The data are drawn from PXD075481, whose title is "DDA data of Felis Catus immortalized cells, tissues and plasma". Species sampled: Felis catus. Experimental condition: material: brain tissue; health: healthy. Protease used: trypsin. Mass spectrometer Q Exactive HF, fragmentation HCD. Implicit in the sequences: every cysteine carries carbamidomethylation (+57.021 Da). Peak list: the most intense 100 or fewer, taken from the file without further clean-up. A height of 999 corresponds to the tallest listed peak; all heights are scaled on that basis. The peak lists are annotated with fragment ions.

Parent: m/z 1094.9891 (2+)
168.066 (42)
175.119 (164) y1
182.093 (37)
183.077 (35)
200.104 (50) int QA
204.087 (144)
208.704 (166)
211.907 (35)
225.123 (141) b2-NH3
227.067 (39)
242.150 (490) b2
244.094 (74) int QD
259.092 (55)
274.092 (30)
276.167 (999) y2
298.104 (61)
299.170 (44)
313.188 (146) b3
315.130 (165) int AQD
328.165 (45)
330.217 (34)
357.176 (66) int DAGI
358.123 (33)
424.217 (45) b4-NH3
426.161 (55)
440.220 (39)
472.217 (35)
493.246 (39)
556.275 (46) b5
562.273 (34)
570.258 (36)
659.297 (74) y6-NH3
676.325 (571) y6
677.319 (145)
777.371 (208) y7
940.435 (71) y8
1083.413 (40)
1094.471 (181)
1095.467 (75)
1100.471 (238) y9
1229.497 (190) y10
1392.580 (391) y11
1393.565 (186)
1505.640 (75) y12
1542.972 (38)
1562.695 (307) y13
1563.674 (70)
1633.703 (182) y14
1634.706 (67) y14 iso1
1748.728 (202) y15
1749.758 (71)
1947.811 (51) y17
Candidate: LQAQDAGIYECYTPSTDTR [very strong]
Modified residues: only the fixed ones
Formula: C92H141N25O35S
Precursor mass error: -4.8 ppm
Intensity explained: 73%
Species: Felis catus
Observed mass: 2187.964 Da
Residues the ladder does not order: L1-Q2, P14-D17